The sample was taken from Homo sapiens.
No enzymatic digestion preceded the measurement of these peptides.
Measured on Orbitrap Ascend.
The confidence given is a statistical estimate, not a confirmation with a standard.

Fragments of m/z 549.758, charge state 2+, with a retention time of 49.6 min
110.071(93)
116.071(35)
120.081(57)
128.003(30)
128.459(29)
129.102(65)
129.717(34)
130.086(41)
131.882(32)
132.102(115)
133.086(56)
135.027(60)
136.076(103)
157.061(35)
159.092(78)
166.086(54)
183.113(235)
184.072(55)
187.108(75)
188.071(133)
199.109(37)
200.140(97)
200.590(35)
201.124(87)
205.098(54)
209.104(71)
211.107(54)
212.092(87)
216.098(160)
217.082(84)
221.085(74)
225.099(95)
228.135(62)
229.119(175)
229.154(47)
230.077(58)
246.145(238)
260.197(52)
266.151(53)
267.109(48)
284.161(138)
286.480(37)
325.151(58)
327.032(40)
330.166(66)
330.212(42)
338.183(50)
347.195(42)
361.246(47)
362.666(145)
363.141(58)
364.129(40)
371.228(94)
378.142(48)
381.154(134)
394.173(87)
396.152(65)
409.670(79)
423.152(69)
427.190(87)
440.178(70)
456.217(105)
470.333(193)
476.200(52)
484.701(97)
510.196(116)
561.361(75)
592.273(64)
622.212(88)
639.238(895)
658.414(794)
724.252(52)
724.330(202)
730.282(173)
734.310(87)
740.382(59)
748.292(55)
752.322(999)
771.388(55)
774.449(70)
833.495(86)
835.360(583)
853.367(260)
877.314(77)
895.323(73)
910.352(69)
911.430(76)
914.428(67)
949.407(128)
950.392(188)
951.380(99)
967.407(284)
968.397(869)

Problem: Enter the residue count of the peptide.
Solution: A total of 9 residues.

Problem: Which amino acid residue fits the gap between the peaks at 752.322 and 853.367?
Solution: Delta = 101.045; match: threonine (T) (residue mass 101.048).

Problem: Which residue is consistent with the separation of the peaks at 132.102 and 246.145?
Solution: Subtraction gives 114.043, which matches the residue mass of asparagine (N) (114.043).

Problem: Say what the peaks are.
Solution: 132.102 (y1), 246.145 (y2), 347.195 (y3), 381.154 (b3), 510.196 (b4), 639.238 (b5), 752.322 (b6), 853.367 (b7), 427.190 (b7(2+)), 967.407 (b8), 228.135 (y2-18), 229.119 (y2-17), 330.166 (y3-17), 363.141 (b3-18), 364.129 (b3-17), 622.212 (b5-17), 734.310 (b6-18), 835.360 (b7-18), 949.407 (b8-18), 950.392 (b8-17), 216.098 (a2), 724.330 (a6), 267.109 (int. EH), 378.142 (int. EHE-18), 396.152 (int. EHE), 110.071 (Imm-H)

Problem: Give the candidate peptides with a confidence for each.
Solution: NEHEEITNL
Chance of being right: 0.99

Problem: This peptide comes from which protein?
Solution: ATP-dependent RNA helicase DDX42 (DDX42, Q86XP3), residues 219 to 227.

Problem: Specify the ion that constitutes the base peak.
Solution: mz=752.322; ion=b6; description=the first 6 residues (NEHEEI), charge 1+

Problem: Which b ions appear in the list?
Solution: b3, b4, b5, b6, b7 and b8.